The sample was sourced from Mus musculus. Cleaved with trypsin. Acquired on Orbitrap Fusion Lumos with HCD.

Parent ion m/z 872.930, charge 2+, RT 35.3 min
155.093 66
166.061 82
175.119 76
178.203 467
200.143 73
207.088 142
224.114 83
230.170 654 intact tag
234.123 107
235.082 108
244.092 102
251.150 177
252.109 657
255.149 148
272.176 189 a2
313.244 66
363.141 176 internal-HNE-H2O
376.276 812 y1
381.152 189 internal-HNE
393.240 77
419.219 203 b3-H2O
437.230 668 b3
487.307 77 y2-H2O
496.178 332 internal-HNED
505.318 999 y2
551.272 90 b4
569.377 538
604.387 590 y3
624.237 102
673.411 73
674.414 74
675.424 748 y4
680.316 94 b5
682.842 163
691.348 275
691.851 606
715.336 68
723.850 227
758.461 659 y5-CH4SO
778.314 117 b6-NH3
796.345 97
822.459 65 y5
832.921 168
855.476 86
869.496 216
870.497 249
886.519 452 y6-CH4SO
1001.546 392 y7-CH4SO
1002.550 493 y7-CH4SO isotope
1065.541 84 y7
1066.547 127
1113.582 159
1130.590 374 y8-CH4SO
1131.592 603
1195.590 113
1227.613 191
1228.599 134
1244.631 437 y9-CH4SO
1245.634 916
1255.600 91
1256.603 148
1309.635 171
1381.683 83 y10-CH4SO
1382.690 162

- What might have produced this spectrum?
  WLHNEDQM[Oxidation]AVEK[TMT6plex], 99%

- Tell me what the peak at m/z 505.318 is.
  The peak at m/z 505.318 is y2: the last 2 residues (EK), charge 1+.

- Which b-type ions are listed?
  b3, b4 and b5.

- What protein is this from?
  Transaldolase (Taldo1, Q93092), residues 296 to 307.